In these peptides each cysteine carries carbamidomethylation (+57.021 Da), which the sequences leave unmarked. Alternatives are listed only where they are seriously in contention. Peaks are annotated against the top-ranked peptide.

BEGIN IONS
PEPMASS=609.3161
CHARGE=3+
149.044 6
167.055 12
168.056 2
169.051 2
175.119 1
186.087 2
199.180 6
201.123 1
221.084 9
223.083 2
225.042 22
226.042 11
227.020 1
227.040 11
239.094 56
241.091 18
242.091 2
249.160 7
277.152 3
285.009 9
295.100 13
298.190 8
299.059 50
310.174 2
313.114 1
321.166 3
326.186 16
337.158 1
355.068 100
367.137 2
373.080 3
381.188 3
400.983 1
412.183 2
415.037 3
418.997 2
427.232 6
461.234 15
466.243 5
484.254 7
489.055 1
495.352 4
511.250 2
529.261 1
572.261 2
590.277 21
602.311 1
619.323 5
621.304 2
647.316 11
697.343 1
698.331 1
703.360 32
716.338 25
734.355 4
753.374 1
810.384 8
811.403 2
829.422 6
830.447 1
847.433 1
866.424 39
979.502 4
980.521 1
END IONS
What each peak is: 461.23: y4, 590.28: y5, 703.36: y6, 866.42: y7, 979.50: y8, 326.19: b2, 427.23: b3, 484.25: b4, 647.32: b5, 734.36: b6, 847.43: b7, 572.26: y5-H2O, 466.24: b4-H2O, 716.34: b6-H2O, 829.42: b7-H2O, 298.19: a2, 619.32: a5
Possible identities:
- [+26.0157]-LWTGYSLLYLEGQEK (prob. 90%)
PTMs: an acetaldehyde adduct on the N-terminus; Share of listed intensity explained: 34%; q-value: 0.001; Source protein: Collagen alpha-4(IV) chain (COL4A4, P53420); Taxon: Homo sapiens; Order not shown by the fragments: L1-W2, G12-K15

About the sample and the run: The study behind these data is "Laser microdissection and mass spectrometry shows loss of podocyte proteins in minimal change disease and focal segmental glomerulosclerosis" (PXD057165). Organism(s): Homo sapiens. The digestion used trypsin. Instrument | Q Exactive.